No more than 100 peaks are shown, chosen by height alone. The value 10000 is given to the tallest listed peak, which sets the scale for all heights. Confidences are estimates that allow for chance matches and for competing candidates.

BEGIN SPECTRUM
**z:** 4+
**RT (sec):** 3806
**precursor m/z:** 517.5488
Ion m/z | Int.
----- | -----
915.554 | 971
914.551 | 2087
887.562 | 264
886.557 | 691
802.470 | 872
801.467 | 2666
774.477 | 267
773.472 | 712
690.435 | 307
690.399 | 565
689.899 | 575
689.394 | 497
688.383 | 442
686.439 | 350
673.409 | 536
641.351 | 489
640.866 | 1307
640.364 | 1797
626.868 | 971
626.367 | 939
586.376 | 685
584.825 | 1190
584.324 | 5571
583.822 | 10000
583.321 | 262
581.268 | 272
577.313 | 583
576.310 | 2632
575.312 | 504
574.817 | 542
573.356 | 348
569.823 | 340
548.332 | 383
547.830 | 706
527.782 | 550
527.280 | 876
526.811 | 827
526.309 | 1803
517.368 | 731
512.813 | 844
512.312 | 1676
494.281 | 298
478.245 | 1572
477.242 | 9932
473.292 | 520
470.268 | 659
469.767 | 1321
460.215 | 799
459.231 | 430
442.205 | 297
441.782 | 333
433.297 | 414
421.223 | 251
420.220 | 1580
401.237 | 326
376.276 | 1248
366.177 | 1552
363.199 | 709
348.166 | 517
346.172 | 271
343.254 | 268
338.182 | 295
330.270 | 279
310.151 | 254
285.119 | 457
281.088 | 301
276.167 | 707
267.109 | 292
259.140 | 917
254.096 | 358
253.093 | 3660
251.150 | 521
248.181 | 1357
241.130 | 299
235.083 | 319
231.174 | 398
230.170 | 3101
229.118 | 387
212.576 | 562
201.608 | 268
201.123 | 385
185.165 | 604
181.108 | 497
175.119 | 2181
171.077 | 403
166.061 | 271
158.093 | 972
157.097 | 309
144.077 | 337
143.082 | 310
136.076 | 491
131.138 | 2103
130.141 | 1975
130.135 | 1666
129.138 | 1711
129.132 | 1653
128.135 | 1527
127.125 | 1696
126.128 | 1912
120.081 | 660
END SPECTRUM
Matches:
1. LDK[TMT6plex]SQIHDIVLVGGSTR 99%
Modifications: a TMT 6/10/11-plex tag on K3
Mass error: -1.3 ppm
Cleavages seen: 15 of 16
Taxon: Mus musculus
Measured neutral mass: 2066.166 Da
Peak identities:
  583.822 b8^2+
  477.242 y5
  584.324 b8^2+ isotope
  253.093 internal HD
  230.170 intact tag
  801.467 b5
  576.310 y6
  175.119 y1
  131.138 tag reporter
  914.551 b6
  130.141 tag reporter
  126.128 tag reporter
  526.309 b7^2+
  640.364 b9^2+
  129.138 tag reporter
  127.125 tag reporter
  130.135 tag reporter
  129.132 tag reporter
  420.220 y4
  478.245 y5 isotope
  366.177 internal IHD
  128.135 tag reporter
  640.866 b9^2+ isotope
  584.825 b8^2+ 2nd isotope
  158.093 y1-17
  915.554 b6 isotope
  259.140 y2-17
  802.470 b5 isotope
  526.811 b7^2+ isotope
  460.215 y5-17
  773.472 a5
  363.199 y3
  276.167 y2
  886.557 a6
  586.376 b3
  577.313 y6 isotope
  689.899 b10^2+
  690.399 b10^2+ isotope
  574.817 b8-18^2+
  673.409 b4
  251.150 internal IH
  473.292 internal DK[TMT6plex]
  689.394 y7
  688.383 internal DK[TMT6plex]SQ
  459.231 y5-18
  231.174 intact tag isotope
  229.118 b2
  201.123 a2
  254.096 internal HD isotope
  686.439 internal K[TMT6plex]SQI
  573.356 internal K[TMT6plex]SQ
  401.237 b5^2+
  157.097 internal VG
  346.172 y3-17
  201.608 y4-18^2+
  774.477 a5 isotope
  887.562 a6 isotope
  421.223 y4 isotope

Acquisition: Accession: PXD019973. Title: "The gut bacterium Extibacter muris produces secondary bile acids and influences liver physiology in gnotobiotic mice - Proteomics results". Species of origin: Mus musculus. The sample: material: liver. Protease used: trypsin. Measurements were performed with Q Exactive HF as the instrument.